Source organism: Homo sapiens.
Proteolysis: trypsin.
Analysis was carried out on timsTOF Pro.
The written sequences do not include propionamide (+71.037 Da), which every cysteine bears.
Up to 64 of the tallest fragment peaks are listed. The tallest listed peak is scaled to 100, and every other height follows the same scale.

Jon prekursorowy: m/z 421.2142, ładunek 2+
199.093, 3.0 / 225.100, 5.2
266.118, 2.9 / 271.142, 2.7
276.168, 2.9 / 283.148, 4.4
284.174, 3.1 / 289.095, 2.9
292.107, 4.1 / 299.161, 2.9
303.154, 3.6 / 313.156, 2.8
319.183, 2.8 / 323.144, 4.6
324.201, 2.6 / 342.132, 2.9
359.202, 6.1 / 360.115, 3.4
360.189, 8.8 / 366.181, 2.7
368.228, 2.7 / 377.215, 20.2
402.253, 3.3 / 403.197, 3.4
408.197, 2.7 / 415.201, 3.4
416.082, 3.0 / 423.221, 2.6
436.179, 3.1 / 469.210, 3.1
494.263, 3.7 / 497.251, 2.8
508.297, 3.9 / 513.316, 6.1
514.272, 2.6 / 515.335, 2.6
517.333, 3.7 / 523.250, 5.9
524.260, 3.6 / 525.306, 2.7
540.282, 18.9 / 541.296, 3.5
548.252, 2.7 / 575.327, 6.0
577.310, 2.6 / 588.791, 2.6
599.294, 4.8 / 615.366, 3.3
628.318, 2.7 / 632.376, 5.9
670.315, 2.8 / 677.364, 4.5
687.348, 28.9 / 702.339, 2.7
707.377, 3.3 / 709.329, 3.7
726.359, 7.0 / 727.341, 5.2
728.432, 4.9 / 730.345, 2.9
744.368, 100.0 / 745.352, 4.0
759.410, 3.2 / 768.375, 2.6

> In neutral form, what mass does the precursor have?
840.414 Da, where the mass equals 2 times (m/z − 1.00728).

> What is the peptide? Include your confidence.
PGFYTTR
Estimated confidence: 0.99
Alternatives: none

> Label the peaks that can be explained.
276.168: y2
359.202: y3-H2O
360.189: y3-NH3
377.215: y3
469.210: internal GFYT
523.250: y4-NH3
540.282: y4
548.252: b5-H2O
670.315: y5-NH3
687.348: y5
726.359: y6-H2O
727.341: y6-NH3
744.368: y6

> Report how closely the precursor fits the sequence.
The calculated m/z comes out at 421.2138, for an error of +1.0 ppm.

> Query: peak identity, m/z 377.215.
mz=377.215; ion=y3; description=the last 3 residues (TTR), charge 1+

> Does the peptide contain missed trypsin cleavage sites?
No.

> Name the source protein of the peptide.
Trifunctional enzyme subunit alpha, mitochondrial (HADHA, P40939), residues 543 to 549.